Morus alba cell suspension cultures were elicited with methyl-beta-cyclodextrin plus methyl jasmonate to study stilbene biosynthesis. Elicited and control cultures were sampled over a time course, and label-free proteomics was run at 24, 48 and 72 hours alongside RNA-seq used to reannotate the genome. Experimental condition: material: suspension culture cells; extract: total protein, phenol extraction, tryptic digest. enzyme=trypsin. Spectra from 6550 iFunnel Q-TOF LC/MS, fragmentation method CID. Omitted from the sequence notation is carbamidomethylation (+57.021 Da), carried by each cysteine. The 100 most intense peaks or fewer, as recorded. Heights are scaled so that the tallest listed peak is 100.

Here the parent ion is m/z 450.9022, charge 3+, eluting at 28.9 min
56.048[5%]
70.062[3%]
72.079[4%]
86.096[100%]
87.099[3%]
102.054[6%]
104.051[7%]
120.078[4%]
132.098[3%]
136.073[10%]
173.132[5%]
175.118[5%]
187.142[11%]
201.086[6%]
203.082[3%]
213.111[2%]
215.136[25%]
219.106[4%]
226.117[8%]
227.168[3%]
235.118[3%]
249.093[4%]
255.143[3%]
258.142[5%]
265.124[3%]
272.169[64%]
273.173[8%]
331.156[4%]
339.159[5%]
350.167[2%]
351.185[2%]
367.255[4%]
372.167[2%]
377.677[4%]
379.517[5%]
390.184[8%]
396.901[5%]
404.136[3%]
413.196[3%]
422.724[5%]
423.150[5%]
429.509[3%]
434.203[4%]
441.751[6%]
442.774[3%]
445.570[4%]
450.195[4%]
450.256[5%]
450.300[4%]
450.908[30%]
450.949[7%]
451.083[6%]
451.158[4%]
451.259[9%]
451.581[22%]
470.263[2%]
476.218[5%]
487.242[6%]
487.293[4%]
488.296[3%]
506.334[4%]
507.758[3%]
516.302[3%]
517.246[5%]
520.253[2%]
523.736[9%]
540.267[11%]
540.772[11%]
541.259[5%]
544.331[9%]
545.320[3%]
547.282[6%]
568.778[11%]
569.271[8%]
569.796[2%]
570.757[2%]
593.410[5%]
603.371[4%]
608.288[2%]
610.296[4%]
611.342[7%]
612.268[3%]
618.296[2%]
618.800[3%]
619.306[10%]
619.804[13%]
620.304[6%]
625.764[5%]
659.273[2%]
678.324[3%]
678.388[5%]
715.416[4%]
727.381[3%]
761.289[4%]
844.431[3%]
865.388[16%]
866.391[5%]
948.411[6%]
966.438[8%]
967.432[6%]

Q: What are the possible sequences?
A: ITYEEISKDPR
How sure: almost certain, 98%

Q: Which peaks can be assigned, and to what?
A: 86.096 immonium L/I | 272.169 y2+ | 215.136 b2+ | 619.804 y10++ 13C | 187.142 a2+ | 568.778 y9++ | 540.772 b9++ 13C | 540.267 b9++ | 136.073 immonium Y | 619.306 y10++ | 273.173 y2+ 13C | 620.304 y10++ 13C2 | 102.054 immonium E | 487.242 y8++ | 175.118 y1+ | 422.724 y7++ | 610.296 y10-H2O++ | 715.416 y6+ | 844.431 y7+ | 87.099 immonium L/I 13C | 255.143 y2-NH3+